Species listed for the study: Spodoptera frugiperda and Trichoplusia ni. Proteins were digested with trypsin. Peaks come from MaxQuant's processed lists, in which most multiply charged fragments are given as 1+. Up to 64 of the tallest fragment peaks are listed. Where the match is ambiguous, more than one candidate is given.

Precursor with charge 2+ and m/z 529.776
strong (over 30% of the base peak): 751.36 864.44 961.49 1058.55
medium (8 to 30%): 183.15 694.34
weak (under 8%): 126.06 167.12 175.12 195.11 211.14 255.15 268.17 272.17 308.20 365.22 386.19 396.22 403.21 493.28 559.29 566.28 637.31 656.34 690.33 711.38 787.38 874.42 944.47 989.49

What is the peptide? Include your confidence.
1. PPLGGAYMPR [0.99]

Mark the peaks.
167.12 = a2, 175.12 = y1, 183.15 = PL-CO internal, 195.11 = b2, 211.14 = PL internal, 255.15 = y2-NH3, 268.17 = PLG internal, 272.17 = y2, 308.20 = b3, 365.22 = b4, 386.19 = y3-NH3, 396.22 = PLGGA internal, 403.21 = y3, 493.28 = b6, 559.29 = PLGGAY internal, 566.28 = y4, 637.31 = y5, 656.34 = b7, 694.34 = y6, 751.36 = y7, 787.38 = b8, 864.44 = y8, 944.47 = y9-NH3, 961.49 = y9, 1058.55 = prec

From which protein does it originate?
Staphylococcal nuclease domain-containing protein 1 (LOC113498757, A0A7E5W287, Trichoplusia ni), residues 709 to 718.

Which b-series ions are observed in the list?
b2, b3, b4, b6, b7 and b8.